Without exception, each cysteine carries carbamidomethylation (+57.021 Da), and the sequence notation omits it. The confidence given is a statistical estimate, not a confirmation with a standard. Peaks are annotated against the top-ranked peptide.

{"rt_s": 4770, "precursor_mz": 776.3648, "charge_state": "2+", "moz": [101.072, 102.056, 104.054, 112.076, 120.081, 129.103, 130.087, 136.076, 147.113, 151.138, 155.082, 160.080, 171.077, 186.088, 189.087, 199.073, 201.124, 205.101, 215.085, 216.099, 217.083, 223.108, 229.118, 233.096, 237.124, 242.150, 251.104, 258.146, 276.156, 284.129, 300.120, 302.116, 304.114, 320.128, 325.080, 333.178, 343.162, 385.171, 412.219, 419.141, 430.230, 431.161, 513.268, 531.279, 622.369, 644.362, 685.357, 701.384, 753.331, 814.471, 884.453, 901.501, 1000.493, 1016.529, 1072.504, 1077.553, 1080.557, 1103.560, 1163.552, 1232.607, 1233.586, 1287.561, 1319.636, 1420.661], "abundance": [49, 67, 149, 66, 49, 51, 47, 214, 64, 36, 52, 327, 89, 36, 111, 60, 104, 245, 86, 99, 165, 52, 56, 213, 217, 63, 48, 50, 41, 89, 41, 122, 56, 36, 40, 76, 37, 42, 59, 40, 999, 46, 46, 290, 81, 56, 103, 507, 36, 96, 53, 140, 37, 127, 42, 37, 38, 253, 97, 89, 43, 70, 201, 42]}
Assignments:
y1 +K	147.11
y2 +E	276.16
y3 +G	333.18
y4 +P	430.23
y5 +T	531.28
y6 +L	644.36
y7 +G	701.38
y8 +I	814.47
y9 +S	901.50
y10 +D	1016.53
y11 +S	1103.56
y12 +E	1232.61
y13 +S	1319.64
b2 +MT	233.10
b3 +S	320.13
y1-H2O	129.10
y1-NH3	130.09
y2-H2O	258.15
y4-H2O	412.22
y5-H2O	513.27
b2-H2O	215.09
b3-H2O	302.12
b4-H2O	431.16
a2	205.10
int(PG)	155.08
int(TS-H2O)	171.08
int(TS)	189.09
int(SE-H2O)	199.07
int(SI)	201.12
int(SE)	217.08
int(SES)	304.11
int(TPGE)	385.17
int(SESD)	419.14
E immonium	102.06
M immonium	104.05
Putative peptide: MTSESDSIGLTPGEK
Posterior probability: 0.99
PTMs: none
Mass error: +1.1 ppm
Explained intensity: 69%
Bonds covered: 13 of 14
From protein: DNA mismatch repair protein Msh6 (MSH6, P52701)
Precursor neutral mass: 1550.715 Da

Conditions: Sample from Homo sapiens. Sample details: material: cultured cells; method: SILAC triplex (light, medium, heavy), Q Exactive HCD DDA; mixed cell types: embryonic stem cells, embryonic stem cell-derived MSC, bone marrow-derived MSC; extract: cytosolic protein fraction; fraction: 1. Peptide fragmentation: HCD.